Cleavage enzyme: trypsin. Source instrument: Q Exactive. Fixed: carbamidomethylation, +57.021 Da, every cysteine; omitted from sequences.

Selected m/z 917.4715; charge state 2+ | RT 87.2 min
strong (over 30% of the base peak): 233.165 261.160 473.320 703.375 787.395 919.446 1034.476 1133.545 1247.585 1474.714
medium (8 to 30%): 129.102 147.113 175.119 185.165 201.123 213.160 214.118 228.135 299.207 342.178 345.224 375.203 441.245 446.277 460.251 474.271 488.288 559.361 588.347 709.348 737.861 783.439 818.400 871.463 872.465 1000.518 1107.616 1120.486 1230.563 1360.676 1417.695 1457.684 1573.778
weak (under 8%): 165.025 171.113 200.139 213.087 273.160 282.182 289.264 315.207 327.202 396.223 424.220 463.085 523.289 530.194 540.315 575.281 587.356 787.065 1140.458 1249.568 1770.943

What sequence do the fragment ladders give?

Precursor m/z = 917.4715, charge = 2+, neutral mass = 1832.928 Da.

y series from the C-terminal end, starting value H2O + H+ (19.018):
y1 147.113: +128.095 = K
y(n) 473.320: +326.207 = an open gap
y(n) 588.347: +115.027 = D
y(n) 703.375: +115.028 = D
y(n) 818.400: +115.025 = D
y(n) 919.446: +101.046 = T
y(n) 1034.476: +115.030 = D
y(n) 1133.545: +99.069 = V
y(n) 1247.585: +114.040 = N
y(n) 1360.676: +113.091 = L/I
y(n) 1417.695: +57.019 = G
y(n) 1474.714: +57.019 = G
y(n) 1573.778: +99.064 = V
Gap between the last y ion and the whole peptide (MH+): 260.16 = a gap, perhaps F + L/I

b ions in order from the N-terminus, measured from a proton (1.007):
b2 261.160: +260.153 = a gap, perhaps F + L/I
b(n) 474.271: +213.111 = a gap, perhaps G + R, or N + V
b(n) 587.356: +113.085 = L/I

Putting the steps together: <260.153>VGGLNVDTDDD<326.207>K. This is not a full sequence. L = Leu or Ile.

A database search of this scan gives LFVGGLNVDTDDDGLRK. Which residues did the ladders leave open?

260.153: LF, 260.152 by calculation
326.207: GLR, 326.207 by calculation
Its calculated mass is 1832.927 Da, and the precursor gives 1832.928.

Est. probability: 99%
Annotated peaks:
147.113 → y1
473.320 → y4
588.347 → y5
703.375 → y6
818.400 → y7
919.446 → y8
1034.476 → y9
1133.545 → y10
1247.585 → y11
1360.676 → y12
1417.695 → y13
709.348 → y13++
1474.714 → y14
737.861 → y14++
1573.778 → y15
787.395 → y15++
261.160 → b2
474.271 → b5
587.356 → b6
129.102 → y1-H2O
1230.563 → y11-NH3
1457.684 → y14-NH3
783.439 → b8-NH3
233.165 → a2
446.277 → a5
559.361 → a6
171.113 → int(GL)
200.139 → int(LN-CO)
214.118 → int(NV)
228.135 → int(LN)
327.202 → int(LNV)
342.178 → int(GGLN)